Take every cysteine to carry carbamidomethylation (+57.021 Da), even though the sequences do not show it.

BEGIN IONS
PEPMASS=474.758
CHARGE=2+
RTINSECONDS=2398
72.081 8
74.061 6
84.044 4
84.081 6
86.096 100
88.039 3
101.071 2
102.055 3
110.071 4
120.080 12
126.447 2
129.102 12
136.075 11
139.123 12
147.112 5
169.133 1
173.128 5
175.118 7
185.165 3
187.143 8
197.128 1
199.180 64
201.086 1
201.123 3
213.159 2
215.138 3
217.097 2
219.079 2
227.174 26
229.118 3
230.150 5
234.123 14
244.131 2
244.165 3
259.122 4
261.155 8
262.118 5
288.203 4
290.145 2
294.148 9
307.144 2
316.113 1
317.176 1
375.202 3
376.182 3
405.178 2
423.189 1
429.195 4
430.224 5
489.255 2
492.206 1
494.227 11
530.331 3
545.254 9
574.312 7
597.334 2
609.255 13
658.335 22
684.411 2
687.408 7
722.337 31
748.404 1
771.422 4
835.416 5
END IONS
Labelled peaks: y1 = 147.112; y2 = 294.148; y3 = 423.189; y4 = 494.227; y5 = 609.255; y6 = 722.337; y7 = 835.416; b2 = 227.174; y1-H2O = 129.102; y2-CH4SO = 230.150; y3-H2O = 405.178; y5-CH4SO = 545.254; y6-CH4SO = 658.335; y7-CH4SO = 771.422; a2 = 199.180; int AE = 201.086; int LD-CO = 201.123; int LD = 229.118; int DAE = 316.113; int LDAE = 429.195; Imm-E-H2O = 84.044; Imm-K-NH3 = 84.081; Imm-L/I = 86.096; Imm-D = 88.039; Imm-E = 102.055
Sequences that fit: {"LLLDAEM(ox)K": "99%"}
Mods: oxidation on M7 | Theoretical neutral mass: 947.4998 Da | Share of listed intensity explained: 66% | Protein: Glutathione S-transferase (SMACR_07466, A0A8S8ZD03) | Organism: Sordaria macrospora | Residues whose order the peaks leave open: none

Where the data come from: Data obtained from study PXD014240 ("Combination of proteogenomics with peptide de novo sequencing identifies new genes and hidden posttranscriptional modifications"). Sample origin: Sordaria macrospora. Conditions of this sample: strain: R19027 (wild type); genotype: wild type; genome: PRJNA391581; material: mycelium; time: 7 days; medium: BMM liquid medium; method: trypsin digestion, pH 8. Protein digestion was performed with trypsin.